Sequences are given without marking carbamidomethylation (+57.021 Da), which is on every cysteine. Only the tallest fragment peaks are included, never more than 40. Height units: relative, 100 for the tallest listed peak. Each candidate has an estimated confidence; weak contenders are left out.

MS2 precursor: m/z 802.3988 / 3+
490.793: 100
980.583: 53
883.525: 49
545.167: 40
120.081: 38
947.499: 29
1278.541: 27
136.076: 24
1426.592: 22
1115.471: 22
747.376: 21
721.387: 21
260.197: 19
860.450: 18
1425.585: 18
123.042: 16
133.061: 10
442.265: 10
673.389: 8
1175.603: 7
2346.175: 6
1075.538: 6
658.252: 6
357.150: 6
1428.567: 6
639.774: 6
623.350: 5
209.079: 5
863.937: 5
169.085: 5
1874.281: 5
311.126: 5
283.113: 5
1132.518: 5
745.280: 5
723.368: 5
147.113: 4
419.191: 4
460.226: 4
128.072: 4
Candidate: FSEAEHWLDYFPPLAVQDLK (confidence 90%)
Chemical formula: C115H161N25O32 | Calculated monoisotopic mass: 2404.1739 Da | Precursor error: +0.3 ppm | Bond coverage: 7 of 19 | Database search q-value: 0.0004 | Measured neutral mass: 2404.175 Da
Ions assigned:
490.793: 100 = y9^2
980.583: 53 = y9
883.525: 49 = y8
545.167: 40 = ?
120.081: 38 = imm(F)
947.499: 29 = ?
1278.541: 27 = b10
136.076: 24 = imm(Y)
1426.592: 22 = ?
1115.471: 22 = b9
747.376: 21 = ?
721.387: 21 = ?
260.197: 19 = y2
860.450: 18 = ?
1425.585: 18 = ?
123.042: 16 = ?
133.061: 10 = ?
442.265: 10 = y8^2
673.389: 8 = y6
1175.603: 7 = ?
2346.175: 6 = ?
1075.538: 6 = ?
658.252: 6 = ?
357.150: 6 = ?
1428.567: 6 = ?
639.774: 6 = b10^2
623.350: 5 = ?
209.079: 5 = ?
863.937: 5 = ?
169.085: 5 = ?
1874.281: 5 = ?
311.126: 5 = ?
283.113: 5 = ?
1132.518: 5 = ?
745.280: 5 = ?
723.368: 5 = ?
147.113: 4 = y1
419.191: 4 = ?
460.226: 4 = ?
128.072: 4 = ?

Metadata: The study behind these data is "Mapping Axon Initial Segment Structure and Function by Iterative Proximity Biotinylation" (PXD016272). The biological material was derived from Rattus norvegicus. Sample conditions: strain: Sprague-Dawley; material: primary hippocampal neurons; extract: streptavidin pull-down of biotinylated proteins. Digestion protease: trypsin. Fragmentation was carried out by HCD.